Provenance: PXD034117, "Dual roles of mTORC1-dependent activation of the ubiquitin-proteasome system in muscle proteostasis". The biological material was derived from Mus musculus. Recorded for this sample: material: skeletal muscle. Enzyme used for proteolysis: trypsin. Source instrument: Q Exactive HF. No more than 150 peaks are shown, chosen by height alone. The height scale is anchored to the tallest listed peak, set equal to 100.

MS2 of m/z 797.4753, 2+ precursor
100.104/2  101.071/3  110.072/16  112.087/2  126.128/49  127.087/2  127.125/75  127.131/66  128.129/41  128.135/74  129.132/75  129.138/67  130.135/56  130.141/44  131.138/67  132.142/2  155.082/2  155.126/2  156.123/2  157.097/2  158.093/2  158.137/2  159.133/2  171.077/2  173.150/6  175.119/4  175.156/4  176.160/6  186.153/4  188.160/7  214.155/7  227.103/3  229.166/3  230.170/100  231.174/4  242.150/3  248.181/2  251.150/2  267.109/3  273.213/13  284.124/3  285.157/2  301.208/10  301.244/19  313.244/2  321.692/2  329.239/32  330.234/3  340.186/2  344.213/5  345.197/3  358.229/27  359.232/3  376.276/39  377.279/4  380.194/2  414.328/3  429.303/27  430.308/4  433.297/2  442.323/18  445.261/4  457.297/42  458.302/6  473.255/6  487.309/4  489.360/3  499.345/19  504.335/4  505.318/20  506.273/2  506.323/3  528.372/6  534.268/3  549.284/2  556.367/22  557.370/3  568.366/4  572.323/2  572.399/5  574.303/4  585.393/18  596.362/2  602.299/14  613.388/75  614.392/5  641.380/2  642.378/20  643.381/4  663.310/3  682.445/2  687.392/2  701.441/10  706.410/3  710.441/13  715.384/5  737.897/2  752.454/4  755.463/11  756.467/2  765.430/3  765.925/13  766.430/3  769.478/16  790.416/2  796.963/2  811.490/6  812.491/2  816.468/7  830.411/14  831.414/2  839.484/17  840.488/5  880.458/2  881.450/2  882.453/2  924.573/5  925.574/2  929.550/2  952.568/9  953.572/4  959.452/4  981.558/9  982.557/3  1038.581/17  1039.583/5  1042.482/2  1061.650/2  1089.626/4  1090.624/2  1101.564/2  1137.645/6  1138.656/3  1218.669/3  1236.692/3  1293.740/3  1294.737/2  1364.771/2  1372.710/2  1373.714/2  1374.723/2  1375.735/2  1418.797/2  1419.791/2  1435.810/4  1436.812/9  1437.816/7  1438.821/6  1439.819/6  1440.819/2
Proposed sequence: [TMT6plex]-AGVVGPELHEK[TMT6plex], probability 0.99
Chemical formula: C66[13C]8H122N16[15N]2O20
Monoisotopic mass: 1592.9292 Da
Error: +4.3 ppm
Explained intensity: 76%
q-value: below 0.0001
Neutral mass: 1592.936 Da
Residues the ladder does not order: none
Fragment assignments:
m/z 230.170: whole tag
m/z 613.388: b5
m/z 127.125: reporter
m/z 129.132: reporter
m/z 128.135: reporter
m/z 131.138: reporter
m/z 129.138: reporter
m/z 127.131: reporter
m/z 130.135: reporter
m/z 126.128: reporter
m/z 130.141: reporter
m/z 457.297: b3
m/z 128.129: reporter
m/z 376.276: y1
m/z 429.303: a3
m/z 358.229: b2
m/z 556.367: b4
m/z 642.378: y3
m/z 505.318: y2
m/z 585.393: a5
m/z 1038.581: y7
m/z 839.484: b7
m/z 110.072: imm(H)
m/z 710.441: b6
m/z 273.213: a1
m/z 755.463: y4
m/z 301.208: b1
m/z 952.568: b8
m/z 981.558: y6
m/z 528.372: a4
m/z 1137.645: y8
m/z 811.490: a7
m/z 458.302: b3 13C
m/z 840.488: b7 13C
m/z 1039.583: y7 13C
m/z 924.573: a8
m/z 614.392: b5 13C
m/z 231.174: whole tag 13C
m/z 643.381: y3 13C
m/z 1089.626: b9
m/z 377.279: y1 13C
m/z 430.308: a3 13C
m/z 487.309: y2-H2O
m/z 953.572: b8 13C
m/z 557.370: b4 13C
m/z 267.109: int. HE
m/z 284.124: int. GPE
m/z 227.103: int. PE
m/z 1293.740: y10
m/z 1138.656: y8 13C
m/z 506.323: y2 13C
m/z 330.234: a2
m/z 1218.669: b10
m/z 982.557: y6 13C
m/z 359.232: b2 13C
m/z 756.467: y4 13C
m/z 925.574: a8 13C
m/z 155.082: int. GP
m/z 1294.737: y10 13C
m/z 127.087: int. GP-CO
m/z 340.186: int. PEL
m/z 251.150: int. LH
m/z 132.142: reporter 13C
m/z 682.445: a6
m/z 380.194: int. ELH
m/z 812.491: a7 13C
m/z 1090.624: b9 13C
m/z 157.097: int. GV
Likely also present: [TMT6plex]-NEEIDEM[Oxidation]IK[TMT6plex] [z=2] - b2 473.255, y2 489.360, b3 602.299, b4 715.384, b5 830.411, b6 959.452